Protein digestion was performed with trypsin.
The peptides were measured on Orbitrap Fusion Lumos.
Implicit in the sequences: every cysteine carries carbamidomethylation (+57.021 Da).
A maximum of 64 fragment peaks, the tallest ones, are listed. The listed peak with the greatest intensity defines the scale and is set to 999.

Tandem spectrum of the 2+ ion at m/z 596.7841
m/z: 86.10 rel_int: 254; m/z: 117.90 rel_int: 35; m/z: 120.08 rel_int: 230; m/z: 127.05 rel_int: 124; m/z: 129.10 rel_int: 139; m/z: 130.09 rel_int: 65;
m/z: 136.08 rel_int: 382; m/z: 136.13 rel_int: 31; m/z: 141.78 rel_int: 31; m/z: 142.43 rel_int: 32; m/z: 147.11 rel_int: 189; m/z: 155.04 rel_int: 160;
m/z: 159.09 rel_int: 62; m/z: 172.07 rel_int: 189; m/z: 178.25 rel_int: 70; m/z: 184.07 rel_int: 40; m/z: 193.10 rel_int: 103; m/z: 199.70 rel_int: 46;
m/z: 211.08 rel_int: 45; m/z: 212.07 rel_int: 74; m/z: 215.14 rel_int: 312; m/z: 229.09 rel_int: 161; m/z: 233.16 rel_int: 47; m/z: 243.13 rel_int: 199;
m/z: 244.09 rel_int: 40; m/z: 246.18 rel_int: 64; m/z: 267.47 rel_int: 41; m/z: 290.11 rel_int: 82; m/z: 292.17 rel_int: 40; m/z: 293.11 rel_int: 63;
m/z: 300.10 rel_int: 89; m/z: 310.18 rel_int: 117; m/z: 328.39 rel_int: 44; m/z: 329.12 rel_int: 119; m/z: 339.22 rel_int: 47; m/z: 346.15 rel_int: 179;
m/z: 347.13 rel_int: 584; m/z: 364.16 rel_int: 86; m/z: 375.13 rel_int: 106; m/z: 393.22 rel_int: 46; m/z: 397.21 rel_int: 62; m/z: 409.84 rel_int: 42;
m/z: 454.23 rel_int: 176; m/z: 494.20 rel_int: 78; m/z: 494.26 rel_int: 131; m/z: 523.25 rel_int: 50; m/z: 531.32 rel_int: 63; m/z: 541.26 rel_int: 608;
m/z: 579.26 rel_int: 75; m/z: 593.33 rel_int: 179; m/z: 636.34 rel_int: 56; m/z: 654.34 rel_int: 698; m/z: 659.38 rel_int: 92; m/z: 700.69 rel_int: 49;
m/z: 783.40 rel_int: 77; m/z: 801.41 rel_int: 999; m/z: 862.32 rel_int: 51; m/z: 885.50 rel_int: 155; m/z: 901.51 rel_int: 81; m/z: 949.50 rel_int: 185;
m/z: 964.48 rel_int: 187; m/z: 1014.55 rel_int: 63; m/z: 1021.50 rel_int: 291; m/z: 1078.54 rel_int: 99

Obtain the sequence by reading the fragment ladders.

Precursor (2+) at m/z 596.7841: neutral mass 1191.554 Da.

y-ion series, C-terminus onward, starting at 19.018 (water plus a proton):
y1 147.11: +128.09 = K
y2 310.18: +163.07 = Y
y3 397.21: +87.03 = S
y4 454.23: +57.02 = G
y5 541.26: +87.03 = S
y6 654.34: +113.08 = L/I
y7 801.41: +147.07 = F
y8 964.48: +163.07 = Y
y9 1021.50: +57.02 = G
How far from the last y ion to MH+? 171.06 = a gap consistent with G + N

The b ions, taken from the N-terminus, build up from a proton (1.007):
b2 172.07: +171.06 = a gap consistent with G + N
b3 229.09: +57.02 = G

Combined: [171.06]GYFLSGSYK. These steps give only the mass of each gap. L = Leu or Ile.

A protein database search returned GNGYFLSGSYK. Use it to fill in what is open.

171.06 = GN (calculated 171.064)
The peptide's calculated mass is 1191.556 Da.

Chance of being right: 99%
Annotation: 801.41 = y7 | 654.34 = y6 | 541.26 = y5 | 136.08 = immonium Y | 1021.50 = y9 | 86.10 = immonium L/I | 120.08 = immonium F | 147.11 = y1 | 172.07 = b2 | 964.48 = y8 | 454.23 = y4 | 229.09 = b3 | 155.04 = b2-NH3 | 129.10 = y1-H2O | 310.18 = y2 | 375.13 = b4-NH3 | 783.40 = y7-H2O | 212.07 = b3-NH3 | 130.09 = y1-NH3 | 397.21 = y3 | 636.34 = y6-H2O | 523.25 = y5-H2O | 211.08 = b3-H2O | 292.17 = y2-H2O
Probable co-eluting peptide: IEGDALVTM(ox)VK (2+), giving 243.13 = b2 | 246.18 = y2 | 393.22 = y3 | 494.26 = y4 | 593.33 = y5 | 949.50 = y9 | 1078.54 = y10